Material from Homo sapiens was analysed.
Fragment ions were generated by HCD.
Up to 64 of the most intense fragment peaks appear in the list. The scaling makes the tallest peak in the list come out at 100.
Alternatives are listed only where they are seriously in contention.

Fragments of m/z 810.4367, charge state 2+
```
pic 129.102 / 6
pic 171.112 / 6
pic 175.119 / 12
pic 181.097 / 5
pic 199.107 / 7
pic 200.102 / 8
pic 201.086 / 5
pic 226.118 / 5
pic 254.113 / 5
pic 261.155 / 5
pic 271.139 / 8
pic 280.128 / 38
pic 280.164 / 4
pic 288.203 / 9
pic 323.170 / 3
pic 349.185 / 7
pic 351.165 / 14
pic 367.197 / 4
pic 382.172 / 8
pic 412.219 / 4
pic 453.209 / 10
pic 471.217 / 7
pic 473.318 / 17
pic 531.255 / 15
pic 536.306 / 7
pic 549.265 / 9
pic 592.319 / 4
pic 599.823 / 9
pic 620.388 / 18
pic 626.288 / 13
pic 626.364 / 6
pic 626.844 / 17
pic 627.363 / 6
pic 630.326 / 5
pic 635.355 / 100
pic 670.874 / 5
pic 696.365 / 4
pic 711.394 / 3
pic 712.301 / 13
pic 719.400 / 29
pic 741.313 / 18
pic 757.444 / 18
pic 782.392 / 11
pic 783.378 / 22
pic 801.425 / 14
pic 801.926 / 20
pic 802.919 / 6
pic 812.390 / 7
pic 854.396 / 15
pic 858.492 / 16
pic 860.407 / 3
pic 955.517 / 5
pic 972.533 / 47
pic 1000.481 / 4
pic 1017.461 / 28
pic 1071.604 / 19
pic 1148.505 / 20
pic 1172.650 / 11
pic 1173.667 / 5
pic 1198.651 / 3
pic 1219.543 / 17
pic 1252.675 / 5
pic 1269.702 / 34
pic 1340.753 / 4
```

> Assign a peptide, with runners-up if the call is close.
[Gln->pyro-Glu]-QAPAPTVNTHFGKLR (very high)

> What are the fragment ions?
y1 175.119, y2 288.203, y4 473.318, y5 620.388, y6 757.444, y7 858.492, y8 972.533, y9 1071.604, y9++ 536.306, y10 1172.650, y11 1269.702, y11++ 635.355, y12++ 670.874, y13++ 719.400, b3 280.128, b4 351.165, b6 549.265, b10 1000.481, y8-NH3 955.517, y11-NH3 1252.675, y11-NH3++ 626.844, b6-H2O 531.255, b7-H2O 630.326, a4 323.170, p-H2O++ 801.425, p-NH3++ 801.926, internal-PT-CO 171.112, internal-PT-H2O 181.097, internal-PT 199.107, internal-PAPT 367.197, internal-PTVN 412.219

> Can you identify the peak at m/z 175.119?
m/z 175.119 is assigned as y1, that is, the last residue (R), charge 1+.

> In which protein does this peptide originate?
Neuroligin-3 (NLGN3, Q9NZ94), residues 38 to 52.